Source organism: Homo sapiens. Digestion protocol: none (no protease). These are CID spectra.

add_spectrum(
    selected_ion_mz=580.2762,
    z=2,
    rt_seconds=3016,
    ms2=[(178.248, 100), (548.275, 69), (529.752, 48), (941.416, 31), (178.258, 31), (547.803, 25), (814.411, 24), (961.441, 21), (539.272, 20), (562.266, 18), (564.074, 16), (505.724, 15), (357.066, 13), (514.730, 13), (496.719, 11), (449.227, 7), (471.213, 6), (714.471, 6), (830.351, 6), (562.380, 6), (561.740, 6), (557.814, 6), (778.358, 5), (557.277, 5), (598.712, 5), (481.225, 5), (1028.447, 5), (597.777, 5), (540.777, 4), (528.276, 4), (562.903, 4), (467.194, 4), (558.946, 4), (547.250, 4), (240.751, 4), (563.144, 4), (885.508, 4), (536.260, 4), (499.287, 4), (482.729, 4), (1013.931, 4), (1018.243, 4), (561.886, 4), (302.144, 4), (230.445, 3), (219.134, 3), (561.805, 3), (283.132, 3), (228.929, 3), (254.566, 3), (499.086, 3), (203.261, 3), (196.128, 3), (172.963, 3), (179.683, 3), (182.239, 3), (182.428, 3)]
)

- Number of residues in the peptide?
  It contains 9 residues.

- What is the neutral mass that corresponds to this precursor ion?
  Computed: 1158.538 Da. Method: (m/z − 1.00728) × 2.

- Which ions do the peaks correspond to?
  219.134 y2, 814.411 y6, 961.441 y7, 481.225 y7^2, 529.752 y8^2, 778.358 b6, 941.416 b7, 471.213 b7^2, 1028.447 b8, 514.730 b8^2, 449.227 y7-CH4SO^2, 505.724 b8-H2O^2, 548.275 prec-CH4SO^2

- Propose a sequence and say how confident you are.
  TPM[Oxidation]FREYSL (prob. 99%)

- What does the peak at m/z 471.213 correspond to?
  The ion b7^2 gives the peak at m/z 471.213; it corresponds to the first 7 residues (TPMFREY), charge 2+.